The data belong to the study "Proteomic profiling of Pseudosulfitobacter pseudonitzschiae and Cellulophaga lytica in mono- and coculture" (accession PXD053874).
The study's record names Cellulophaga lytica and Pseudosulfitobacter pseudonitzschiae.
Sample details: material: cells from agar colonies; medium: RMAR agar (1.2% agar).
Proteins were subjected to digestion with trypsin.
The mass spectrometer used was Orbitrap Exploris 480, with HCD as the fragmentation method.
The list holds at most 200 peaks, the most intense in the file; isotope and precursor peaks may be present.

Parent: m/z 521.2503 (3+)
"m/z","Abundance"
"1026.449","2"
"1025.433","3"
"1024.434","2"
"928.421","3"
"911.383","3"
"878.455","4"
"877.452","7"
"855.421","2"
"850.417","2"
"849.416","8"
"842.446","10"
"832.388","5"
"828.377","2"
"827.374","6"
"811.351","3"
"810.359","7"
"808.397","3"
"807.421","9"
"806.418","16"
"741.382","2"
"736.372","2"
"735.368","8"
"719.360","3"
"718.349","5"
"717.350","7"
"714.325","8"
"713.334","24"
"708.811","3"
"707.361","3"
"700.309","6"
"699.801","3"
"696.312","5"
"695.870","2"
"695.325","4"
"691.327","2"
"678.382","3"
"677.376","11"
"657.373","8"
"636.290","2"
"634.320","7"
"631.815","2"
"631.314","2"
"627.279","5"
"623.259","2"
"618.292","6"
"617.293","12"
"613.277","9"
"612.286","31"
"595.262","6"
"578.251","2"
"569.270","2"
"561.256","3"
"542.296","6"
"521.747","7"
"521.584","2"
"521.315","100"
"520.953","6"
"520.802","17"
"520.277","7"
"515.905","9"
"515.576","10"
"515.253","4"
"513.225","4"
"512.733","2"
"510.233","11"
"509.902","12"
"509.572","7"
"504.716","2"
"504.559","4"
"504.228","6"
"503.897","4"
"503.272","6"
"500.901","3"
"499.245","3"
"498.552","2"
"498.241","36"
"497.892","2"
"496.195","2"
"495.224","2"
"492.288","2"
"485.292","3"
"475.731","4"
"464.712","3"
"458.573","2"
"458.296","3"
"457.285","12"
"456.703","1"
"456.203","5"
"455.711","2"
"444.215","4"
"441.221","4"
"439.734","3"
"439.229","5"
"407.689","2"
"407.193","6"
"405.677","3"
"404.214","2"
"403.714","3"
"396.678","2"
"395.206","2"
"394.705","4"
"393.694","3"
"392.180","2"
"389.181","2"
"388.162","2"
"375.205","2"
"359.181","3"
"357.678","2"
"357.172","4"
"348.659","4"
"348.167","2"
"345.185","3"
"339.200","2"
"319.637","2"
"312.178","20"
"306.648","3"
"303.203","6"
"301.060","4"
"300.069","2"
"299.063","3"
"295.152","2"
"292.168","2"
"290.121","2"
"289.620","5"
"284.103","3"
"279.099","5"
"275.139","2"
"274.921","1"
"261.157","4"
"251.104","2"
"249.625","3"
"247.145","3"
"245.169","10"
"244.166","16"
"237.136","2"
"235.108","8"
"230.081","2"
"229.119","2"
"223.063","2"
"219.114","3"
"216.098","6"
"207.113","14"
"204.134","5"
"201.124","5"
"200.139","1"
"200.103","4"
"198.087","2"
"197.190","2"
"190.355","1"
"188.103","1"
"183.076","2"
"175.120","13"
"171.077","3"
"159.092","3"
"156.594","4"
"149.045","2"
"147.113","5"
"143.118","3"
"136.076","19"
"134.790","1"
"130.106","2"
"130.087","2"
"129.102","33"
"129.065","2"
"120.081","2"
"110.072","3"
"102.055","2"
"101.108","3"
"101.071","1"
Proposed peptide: KYDLNTNTNGEHR
Estimated probability: 0.99
Elemental formula: C64H100N22O24 | Monoisotopic mass: 1560.7281 Da | Share of listed intensity explained: 40% | Cleavages seen: 10 of 12 | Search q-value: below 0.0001 | Organism: Cellulophaga lytica | Observed mass: 1560.729 Da | Order not shown by the fragments: K1-Y2, L4-N5
Interpreted peaks: 175.12 (y1), 312.18 (y2), 156.59 (y2^2+), 441.22 (y3), 498.24 (y4), 249.63 (y4^2+), 612.29 (y5), 306.65 (y5^2+), 713.33 (y6), 357.17 (y6^2+), 827.37 (y7), 928.42 (y8), 464.71 (y8^2+), 292.17 (b2), 407.19 (b3), 634.32 (b5), 735.37 (b6), 849.42 (b7), 475.73 (b8^2+), 561.26 (b10^2+), 295.15 (y2-17), 595.26 (y5-17), 695.33 (y6-18), 696.31 (y6-17), 348.17 (y6-18^2+), 348.66 (y6-17^2+), 810.36 (y7-17), 405.68 (y7-17^2+), 455.71 (y8-18^2+), 456.20 (y8-17^2+), 1025.43 (y9-17), 512.73 (y9-18^2+), 513.23 (y9-17^2+), 569.27 (y10-18^2+), 627.28 (y11-17^2+), 708.81 (y12-17^2+), 275.14 (b2-17), 389.18 (b3-18), 617.29 (b5-17), 717.35 (b6-18), 359.18 (b6-18^2+), 832.39 (b7-17), 101.11 (a1), 515.25 (precursor-18^3+), 515.58 (precursor-17^3+), 188.10 (internal NT-28), 198.09 (internal NT-18), 201.12 (internal DL-28), 216.10 (internal NT), 229.12 (internal DL), 251.10 (internal YD-28), 279.10 (internal YD), 392.18 (internal YDL), 102.06 (E immonium), 110.07 (H immonium), 136.08 (Y immonium), 456.70 (y8-17^2+ M+1), 499.25 (y4 M+1), 515.91 (precursor-17^3+ M+1), 618.29 (b5-17 M+1), 718.35 (b6-18 M+1), 736.37 (b6 M+1), 828.38 (y7 M+1), 850.42 (b7 M+1)
Likely interfering peptide: YAEGYPGKR (2+), giving 235.11 (b2), 457.29 (y4), 677.38 (y6), 806.42 (y7), 877.45 (y8)